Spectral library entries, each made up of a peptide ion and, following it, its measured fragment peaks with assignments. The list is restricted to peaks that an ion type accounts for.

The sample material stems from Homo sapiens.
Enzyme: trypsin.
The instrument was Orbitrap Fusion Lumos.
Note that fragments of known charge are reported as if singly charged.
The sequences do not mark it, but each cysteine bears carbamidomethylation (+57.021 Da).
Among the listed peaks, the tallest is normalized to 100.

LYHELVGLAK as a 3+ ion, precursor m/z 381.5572
pk 110.071 38 <H immonium>
pk 129.102 66 <y1-H2O+>
pk 130.086 25 <y1-NH3+>
pk 136.076 21 <Y immonium>
pk 147.113 54 <y1+>
pk 200.139 9 <y2-H2O+>
pk 218.150 68 <y2+>
pk 331.234 10 <y3+>
pk 388.254 100 <y4+>
pk 414.213 24 <b3+>
pk 430.172 16 <internal-YHE>
pk 487.324 7 <y5+>
pk 543.255 61 <b4+>
pk 628.344 60 <a5+>
pk 656.337 30 <b5+>
pk 729.452 41 <y7+>
pk 812.434 12 <b7+>
pk 866.509 60 <y8+>
pk 1029.575 25 <y9+>
Assignment confidence: 99%